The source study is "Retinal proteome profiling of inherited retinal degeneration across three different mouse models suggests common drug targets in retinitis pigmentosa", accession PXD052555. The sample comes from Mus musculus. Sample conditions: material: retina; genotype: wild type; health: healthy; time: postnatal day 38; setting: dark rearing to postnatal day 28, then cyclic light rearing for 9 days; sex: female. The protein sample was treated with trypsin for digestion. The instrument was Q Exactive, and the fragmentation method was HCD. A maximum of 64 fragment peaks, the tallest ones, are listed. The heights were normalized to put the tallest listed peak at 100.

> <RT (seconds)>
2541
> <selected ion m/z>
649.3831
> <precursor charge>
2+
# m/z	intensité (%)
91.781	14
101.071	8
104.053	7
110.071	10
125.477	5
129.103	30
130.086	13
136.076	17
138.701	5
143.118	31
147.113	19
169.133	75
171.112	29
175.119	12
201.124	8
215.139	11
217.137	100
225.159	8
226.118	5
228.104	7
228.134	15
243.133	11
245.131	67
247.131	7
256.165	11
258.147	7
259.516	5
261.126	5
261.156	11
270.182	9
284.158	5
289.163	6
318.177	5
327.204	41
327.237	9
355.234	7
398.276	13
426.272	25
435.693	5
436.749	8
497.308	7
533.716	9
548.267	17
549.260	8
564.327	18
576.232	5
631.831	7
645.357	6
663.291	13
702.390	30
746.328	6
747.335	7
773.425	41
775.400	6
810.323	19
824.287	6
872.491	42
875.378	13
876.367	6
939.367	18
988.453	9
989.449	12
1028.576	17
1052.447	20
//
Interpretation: AVVGVVAGGGRIDK (confidence 0.99)
Mods: none
Precursor error: +0.2 ppm
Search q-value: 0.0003
From protein: Large ribosomal subunit protein uL2 (Rpl8, P62918)
Measured neutral mass: 1296.752 Da
Stretches of unproven order: A1-V2, G9-D13
Matched peaks:
y1: 147.113
y6: 645.357
y7: 702.390
y8: 773.425
y9: 872.491
y9²⁺: 436.749
y11: 1028.576
y12²⁺: 564.327
b2: 171.112
b3: 270.182
b4: 327.204
b5: 426.272
y1-H2O: 129.103
y1-NH3: 130.086
a2: 143.118
a5: 398.276
int(VAG): 228.134
int(VVG): 256.165
int(VVGV): 355.234